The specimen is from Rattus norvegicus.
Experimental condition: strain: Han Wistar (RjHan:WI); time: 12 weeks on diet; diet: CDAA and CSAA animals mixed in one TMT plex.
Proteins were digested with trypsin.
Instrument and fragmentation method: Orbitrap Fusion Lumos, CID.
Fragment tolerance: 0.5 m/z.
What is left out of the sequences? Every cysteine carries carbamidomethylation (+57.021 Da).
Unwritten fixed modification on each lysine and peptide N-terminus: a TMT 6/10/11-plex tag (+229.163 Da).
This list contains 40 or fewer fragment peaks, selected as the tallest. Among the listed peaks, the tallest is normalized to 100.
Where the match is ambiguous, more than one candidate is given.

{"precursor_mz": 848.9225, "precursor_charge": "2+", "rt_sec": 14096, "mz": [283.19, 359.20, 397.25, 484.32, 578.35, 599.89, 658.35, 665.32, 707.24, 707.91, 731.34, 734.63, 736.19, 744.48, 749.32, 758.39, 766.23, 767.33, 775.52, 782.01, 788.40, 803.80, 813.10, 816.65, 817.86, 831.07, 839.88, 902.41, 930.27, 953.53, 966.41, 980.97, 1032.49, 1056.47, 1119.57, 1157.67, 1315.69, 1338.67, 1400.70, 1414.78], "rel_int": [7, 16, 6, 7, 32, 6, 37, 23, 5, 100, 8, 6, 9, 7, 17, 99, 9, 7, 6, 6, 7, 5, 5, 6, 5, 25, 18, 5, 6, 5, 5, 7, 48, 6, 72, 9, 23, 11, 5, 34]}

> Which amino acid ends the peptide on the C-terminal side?
Tyrosine (Y)

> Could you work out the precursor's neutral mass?
Using (m/z − 1.00728) × 2, the mass is 1695.830 Da.

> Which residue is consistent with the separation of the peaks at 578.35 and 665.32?
Peak-to-peak difference 86.97; matches serine (S), residue mass 87.03.

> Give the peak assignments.
y(2) (283.19) | y(5) (578.35) | y(6) (665.32) | y(8) (966.41) | y(12) (1338.67) | b(1) (359.20) | b(5) (731.34) | b(7) (1032.49) | b(8) (1119.57) | b(10) (1315.69) | b(11) (1414.78) | precursor-H2O++ (839.88)

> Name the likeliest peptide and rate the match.
EPGAFDWSPVVTY
Estimated confidence: 99%
Competing matches: n/a

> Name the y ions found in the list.
y2, y5, y6, y8 and y12.

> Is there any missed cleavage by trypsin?
None present.